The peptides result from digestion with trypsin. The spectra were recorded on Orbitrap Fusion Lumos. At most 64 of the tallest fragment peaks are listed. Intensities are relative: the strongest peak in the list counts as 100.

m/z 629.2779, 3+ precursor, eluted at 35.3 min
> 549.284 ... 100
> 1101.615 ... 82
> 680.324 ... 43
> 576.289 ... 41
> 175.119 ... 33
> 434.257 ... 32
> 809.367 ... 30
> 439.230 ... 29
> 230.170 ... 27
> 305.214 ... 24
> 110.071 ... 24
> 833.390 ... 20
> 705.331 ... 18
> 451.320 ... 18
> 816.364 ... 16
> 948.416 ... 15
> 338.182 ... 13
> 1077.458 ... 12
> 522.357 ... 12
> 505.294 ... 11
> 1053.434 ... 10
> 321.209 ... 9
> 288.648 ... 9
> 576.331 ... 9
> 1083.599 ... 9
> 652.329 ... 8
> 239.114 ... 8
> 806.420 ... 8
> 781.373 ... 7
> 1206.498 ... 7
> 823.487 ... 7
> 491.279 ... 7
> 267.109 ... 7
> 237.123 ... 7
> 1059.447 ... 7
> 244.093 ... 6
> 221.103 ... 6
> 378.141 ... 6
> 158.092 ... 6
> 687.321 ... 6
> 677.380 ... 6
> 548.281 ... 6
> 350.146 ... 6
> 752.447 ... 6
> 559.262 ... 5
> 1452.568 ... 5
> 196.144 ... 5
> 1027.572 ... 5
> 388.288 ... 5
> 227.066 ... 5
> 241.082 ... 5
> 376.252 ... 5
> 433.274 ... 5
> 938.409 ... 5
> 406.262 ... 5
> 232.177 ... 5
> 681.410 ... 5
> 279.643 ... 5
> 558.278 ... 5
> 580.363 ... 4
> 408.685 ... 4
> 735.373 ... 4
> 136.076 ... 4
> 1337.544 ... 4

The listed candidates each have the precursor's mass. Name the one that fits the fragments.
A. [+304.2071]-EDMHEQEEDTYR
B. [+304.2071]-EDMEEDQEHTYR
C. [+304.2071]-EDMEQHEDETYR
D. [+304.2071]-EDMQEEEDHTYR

Candidate B: [+304.2071]-EDMEEDQEHTYR. How many b and y ions does each candidate match? 9 for A, 18 for B, 11 for C and 11 for D.

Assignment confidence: 0.99
Matched peaks: 110.07 imm H | 136.08 imm Y | 158.09 y1-17 | 175.12 y1 | 221.10 int HT-18 | 239.11 int HT | 244.09 int DQ | 267.11 int EH | 279.64 y4-18^2 | 288.65 y4^2 | 305.21 cleaved tag | 338.18 y2 | 406.26 a1 | 408.69 y6-17^2 | 434.26 b1 | 439.23 y3 | 549.28 b2 | 558.28 y4-18 | 559.26 y4-17 | 576.29 y4 | 652.33 a3 | 680.32 b3 | 687.32 y5-18 | 705.33 y5 | 781.37 a4 | 809.37 b4 | 816.36 y6-17 | 833.39 y6 | 938.41 b5 | 948.42 y7 | 1053.43 b6 | 1059.45 y8-18 | 1077.46 y8 | 1206.50 y9 | 1337.54 y10 | 1452.57 y11